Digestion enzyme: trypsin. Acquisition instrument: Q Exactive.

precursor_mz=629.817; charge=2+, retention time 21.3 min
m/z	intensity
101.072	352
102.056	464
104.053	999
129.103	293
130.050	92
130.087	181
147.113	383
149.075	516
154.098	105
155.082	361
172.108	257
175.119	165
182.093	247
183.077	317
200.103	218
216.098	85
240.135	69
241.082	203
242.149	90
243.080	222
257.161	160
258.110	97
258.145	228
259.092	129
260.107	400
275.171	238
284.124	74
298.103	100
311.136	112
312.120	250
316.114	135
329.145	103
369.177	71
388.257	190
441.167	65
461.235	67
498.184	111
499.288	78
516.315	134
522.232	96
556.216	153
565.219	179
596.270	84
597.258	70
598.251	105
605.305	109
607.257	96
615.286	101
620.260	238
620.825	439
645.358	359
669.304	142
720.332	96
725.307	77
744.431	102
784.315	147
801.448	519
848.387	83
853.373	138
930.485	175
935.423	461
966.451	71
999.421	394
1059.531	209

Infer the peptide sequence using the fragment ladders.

The precursor appears at m/z 629.817 with charge 2+; its neutral mass is 1257.619 Da.

From a start of water plus a proton (19.018), the y ions read from the C-terminal end:
y1 147.113: +128.095 = K
y2 275.171: +128.058 = Q
y3 388.257: +113.086 = L/I
y4 516.315: +128.058 = Q
y5 645.358: +129.043 = E
y6 744.431: +99.073 = V
y7 801.448: +57.017 = G
y8 930.485: +129.037 = E
y9 1059.531: +129.046 = E
Taking the last y ion from MH+ leaves 199.10 = a gap (could be A + Q, in either order)

Reading from the N-terminal end, the b series starts at a proton (1.007):
b2 200.103: +199.096 = a gap (could be A + Q, in either order)
b3 329.145: +129.042 = E

Result: [gap 199.096]EEGVEQLQK, incomplete where a mass is shown. Read L as L or I.

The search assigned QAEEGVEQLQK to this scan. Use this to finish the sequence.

The gap of 199.096 is QA, calculated 199.096.
Its calculated mass is 1257.620 Da, and the precursor gives 1257.619.

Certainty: confident, 99%
Assigned peaks: 101.072 is a1, 102.056 is immonium E, 129.103 is y1-H2O, 130.087 is y1-NH3, 147.113 is y1, 172.108 is a2, 182.093 is b2-H2O, 183.077 is b2-NH3, 200.103 is b2, 241.082 is EE-H2O internal, 242.149 is QL internal, 257.161 is y2-H2O, 258.110 is EQ internal, 258.145 is y2-NH3, 259.092 is EE internal, 275.171 is y2, 298.103 is EEG-H2O internal, 311.136 is b3-H2O, 312.120 is b3-NH3, 316.114 is EEG internal, 329.145 is b3, 388.257 is y3, 441.167 is b4-NH3, 498.184 is b5-NH3, 499.288 is y4-NH3, 516.315 is y4, 596.270 is b6-H2O, 597.258 is b6-NH3, 645.358 is y5, 725.307 is b7-H2O, 744.431 is y6, 801.448 is y7, 853.373 is b8-H2O, 930.485 is y8, 966.451 is b9-H2O, 1059.531 is y9